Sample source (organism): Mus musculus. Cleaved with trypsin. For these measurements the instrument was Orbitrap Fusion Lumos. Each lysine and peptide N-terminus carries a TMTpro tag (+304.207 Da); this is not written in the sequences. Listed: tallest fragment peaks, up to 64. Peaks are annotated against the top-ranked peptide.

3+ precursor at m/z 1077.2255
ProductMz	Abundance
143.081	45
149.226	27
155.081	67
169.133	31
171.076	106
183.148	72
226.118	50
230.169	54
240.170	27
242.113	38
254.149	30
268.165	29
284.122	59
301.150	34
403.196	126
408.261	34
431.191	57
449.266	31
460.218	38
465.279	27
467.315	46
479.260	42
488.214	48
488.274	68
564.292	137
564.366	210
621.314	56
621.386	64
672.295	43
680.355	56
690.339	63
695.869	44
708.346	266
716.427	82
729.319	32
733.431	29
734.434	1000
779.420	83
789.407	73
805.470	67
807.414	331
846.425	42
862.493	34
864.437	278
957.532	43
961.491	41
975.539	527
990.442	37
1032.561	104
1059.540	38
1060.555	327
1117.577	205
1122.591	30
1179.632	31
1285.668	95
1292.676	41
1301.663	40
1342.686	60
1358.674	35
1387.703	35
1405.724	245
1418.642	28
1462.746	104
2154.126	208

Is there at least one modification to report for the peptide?
Yes, list oxidation on P20, oxidation on P21, oxidation on P24, oxidation on P27 and oxidation on P29.

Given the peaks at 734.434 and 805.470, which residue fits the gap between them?
Peak-to-peak difference 71.036; matches alanine (A), residue mass 71.037.

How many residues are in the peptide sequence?
Peptide length = 30 residues.

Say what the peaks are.
y2 +P(+15.99)K	564.366
y3 +G	621.386
y4 +P(+15.99)	734.434
y5 +A	805.470
y6 +G	862.493
y7 +P(+15.99)	975.539
y7 2+	488.274
y9 +GF	1179.632
y10 +P(+15.99)	1292.676
y11 +P(+15.99)	1405.724
y12 +G	1462.746
b2 +GS	449.266
b3 +D	564.292
b4 +G	621.314
b5 +S	708.346
b6 +V	807.414
b7 +G	864.437
b8 +P	961.491
b9 +V	1060.555
b10 +G	1117.577
b12 +PA	1285.668
b13 +G	1342.686
y4-H2O	716.427
b5-H2O	690.339
b6-H2O	789.407
b7-H2O	846.425
a5	680.355
a6	779.420
a9	1032.561
internal-GP(+15.99)-CO	143.081
internal-GP	155.081
internal-GP(+15.99)	171.076
internal-GPA	226.118
internal-AGP(+15.99)	242.113
internal-VGP	254.149
internal-GPI	268.165
internal-GP(+15.99)P(+15.99)	284.122
internal-GSVG	301.150
internal-P(+15.99)P(+15.99)GF	431.191
internal-PVGPAG	479.260
internal-P(+15.99)GFP(+15.99)G	488.214

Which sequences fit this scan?
GSDGSVGPVGPAGPIGSAGP(+15.99)P(+15.99)GFP(+15.99)GAP(+15.99)GP(+15.99)K
Confidence: fairly confident

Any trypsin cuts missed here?
No.

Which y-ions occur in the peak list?
y2, y3, y4, y5, y6, y7, y9, y10, y11 and y12.

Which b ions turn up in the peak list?
b2, b3, b4, b5, b6, b7, b8, b9, b10, b12 and b13.